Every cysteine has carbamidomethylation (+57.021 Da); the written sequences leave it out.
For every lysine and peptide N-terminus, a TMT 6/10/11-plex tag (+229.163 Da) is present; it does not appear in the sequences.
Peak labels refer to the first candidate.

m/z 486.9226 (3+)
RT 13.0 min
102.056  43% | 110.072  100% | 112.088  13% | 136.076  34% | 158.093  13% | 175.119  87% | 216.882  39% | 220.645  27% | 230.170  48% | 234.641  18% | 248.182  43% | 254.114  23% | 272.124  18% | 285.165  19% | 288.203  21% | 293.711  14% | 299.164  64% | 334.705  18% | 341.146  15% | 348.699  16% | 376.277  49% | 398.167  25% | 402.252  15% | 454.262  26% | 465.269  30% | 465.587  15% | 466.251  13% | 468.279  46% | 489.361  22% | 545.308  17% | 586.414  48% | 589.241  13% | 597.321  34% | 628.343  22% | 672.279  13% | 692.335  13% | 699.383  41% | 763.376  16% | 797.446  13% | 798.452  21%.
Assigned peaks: {"102.056": "immonium E", "110.072": "immonium H", "112.088": "immonium R-NH3", "158.093": "y1-NH3", "175.119": "y1", "230.170": "intact tag", "234.641": "b2^2", "288.203": "y2", "299.164": "b3^2", "348.699": "b4^2", "468.279": "b2", "545.308": "y4", "597.321": "b3", "628.343": "y5-CH4SO", "692.335": "y5", "699.383": "y6-CH4SO", "763.376": "y6", "798.452": "y7-CH4SO"}
Matches:
- THEVAM[Oxidation]QELR [fairly confident]
Molecular formula: C58[13C]4H104N17[15N]O20S
Calculated monoisotopic mass: 1457.7500 Da
Mass error: -2.7 ppm
Explained intensity: 54%
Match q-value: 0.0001
Organism: Rattus norvegicus
Stretches of unproven order: T1-H2, Q7-E8

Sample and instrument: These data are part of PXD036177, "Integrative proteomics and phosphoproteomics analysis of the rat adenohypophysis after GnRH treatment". Sample source (organism): Rattus norvegicus. The sample: material: adenohypophysis; multiplexed conditions: negative control and GnRH (gonadorelin) treated. The digest was prepared with trypsin. MS/MS on Q Exactive HF, fragmentation by HCD.